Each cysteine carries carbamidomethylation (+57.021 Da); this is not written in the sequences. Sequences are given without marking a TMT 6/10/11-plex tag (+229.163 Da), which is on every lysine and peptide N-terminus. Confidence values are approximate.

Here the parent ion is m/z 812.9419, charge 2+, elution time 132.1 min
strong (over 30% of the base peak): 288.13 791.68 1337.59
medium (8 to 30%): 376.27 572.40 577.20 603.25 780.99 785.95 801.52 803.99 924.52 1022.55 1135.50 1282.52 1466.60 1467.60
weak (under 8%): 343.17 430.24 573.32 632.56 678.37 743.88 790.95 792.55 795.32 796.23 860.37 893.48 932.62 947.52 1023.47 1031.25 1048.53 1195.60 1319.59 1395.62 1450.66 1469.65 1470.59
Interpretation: LSFTSQELSDLR [0.99]
Elemental formula: C68[13C]4H118N17[15N]O24 | Share of listed intensity explained: 60% | Bond coverage: 10 of 11 | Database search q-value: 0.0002 | Protein: NFX1-type zinc finger-containing protein 1 (ZNFX1, Q9P2E3) | Species: Homo sapiens | Precursor neutral mass: 1623.869 Da
Annotated peaks: 1337.59: b10; 288.13: y2; 1022.55: b7; 1282.52: y11; 803.99: prec-18^2; 1135.50: b8; 603.25: y5; 577.20: b3; 1195.60: y10; 1319.59: b10-18; 947.52: y8; 1023.47: b7 M+1; 893.48: b6; 1450.66: b11; 678.37: b4; 343.17: b1; 860.37: y7; 1048.53: y9; 430.24: b2

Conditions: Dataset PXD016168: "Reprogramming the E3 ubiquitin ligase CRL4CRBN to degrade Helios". The sample was sourced from Homo sapiens. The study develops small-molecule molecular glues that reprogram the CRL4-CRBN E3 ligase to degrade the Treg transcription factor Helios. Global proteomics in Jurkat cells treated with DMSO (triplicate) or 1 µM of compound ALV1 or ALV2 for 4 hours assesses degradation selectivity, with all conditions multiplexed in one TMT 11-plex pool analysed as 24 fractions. Recorded for this sample: run type: fraction series; strain: Jurkat; material: cells; health: T-cell acute lymphoblastic leukemia cell line; time: 4 hours; tmt channels: vehicle (DMSO) x3, ALV1 1 µM, ALV2 1 µM; fraction: 1. Protein digestion was performed with trypsin. Setup: Orbitrap Fusion Lumos, CID. Expect fragment mass errors of up to 0.5 m/z.